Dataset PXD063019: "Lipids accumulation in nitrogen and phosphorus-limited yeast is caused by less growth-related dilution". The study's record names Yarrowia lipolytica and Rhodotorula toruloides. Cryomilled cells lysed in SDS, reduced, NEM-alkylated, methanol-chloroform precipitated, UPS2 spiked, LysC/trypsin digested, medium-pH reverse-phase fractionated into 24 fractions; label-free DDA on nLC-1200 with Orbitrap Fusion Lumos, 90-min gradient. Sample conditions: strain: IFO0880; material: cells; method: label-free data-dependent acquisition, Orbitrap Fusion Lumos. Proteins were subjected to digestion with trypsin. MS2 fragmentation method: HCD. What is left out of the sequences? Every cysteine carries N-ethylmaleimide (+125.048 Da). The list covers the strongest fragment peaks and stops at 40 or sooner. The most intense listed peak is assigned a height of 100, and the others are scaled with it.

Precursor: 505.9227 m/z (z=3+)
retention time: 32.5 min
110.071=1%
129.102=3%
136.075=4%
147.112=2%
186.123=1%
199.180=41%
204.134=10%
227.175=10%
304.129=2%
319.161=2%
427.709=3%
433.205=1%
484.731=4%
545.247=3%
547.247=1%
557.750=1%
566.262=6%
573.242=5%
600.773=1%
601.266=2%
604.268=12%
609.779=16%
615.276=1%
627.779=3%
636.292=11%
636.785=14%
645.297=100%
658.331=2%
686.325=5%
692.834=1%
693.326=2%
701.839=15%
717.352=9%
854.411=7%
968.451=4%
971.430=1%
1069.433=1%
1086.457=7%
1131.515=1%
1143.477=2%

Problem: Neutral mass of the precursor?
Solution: 1514.746 Da; that is (m/z − 1.00728) times 3.

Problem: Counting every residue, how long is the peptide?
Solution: Residues: 14.

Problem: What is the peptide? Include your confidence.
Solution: LIASYNHLGNNDGK
Confidence in the match: 0.99
Not ruled out: none found

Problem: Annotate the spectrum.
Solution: 645.297 [y12^2+], 199.180 [a2], 609.779 [y11^2+], 701.839 [y13^2+], 636.785 [y12-17^2+], 604.268 [y6], 636.292 [y12-18^2+], 227.175 [b2], 204.134 [y2], 717.352 [y7], 854.411 [y8], 566.262 [y10^2+], 484.731 [y9^2+], 968.451 [y9], 136.075 [Y immonium], 427.709 [y8^2+], 129.102 [y1-18], 601.266 [y11-17^2+], 693.326 [y13-17^2+], 319.161 [y3], 147.112 [y1], 557.750 [y10-17^2+], 692.834 [y13-18^2+], 600.773 [y11-18^2+], 547.247 [y5], 1131.515 [y10], 433.205 [y4], 186.123 [y2-18], 110.071 [H immonium]

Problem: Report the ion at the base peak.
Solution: The m/z 645.297 peak is y12^2+, meaning the last 12 residues (ASYNHLGNNDGK), charge 2+.

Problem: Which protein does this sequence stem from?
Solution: Inositol-3-phosphate synthase (RHTO0S_16e04588g, A0A061BME0, Rhodotorula toruloides), residues 388 to 401 (other genes whose proteins hold it: 2).

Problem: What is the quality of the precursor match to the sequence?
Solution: Calculated m/z: 505.9232; error: -1.0 ppm.

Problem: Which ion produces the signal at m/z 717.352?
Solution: It is y7 at m/z 717.352: the last 7 residues (LGNNDGK), charge 1+.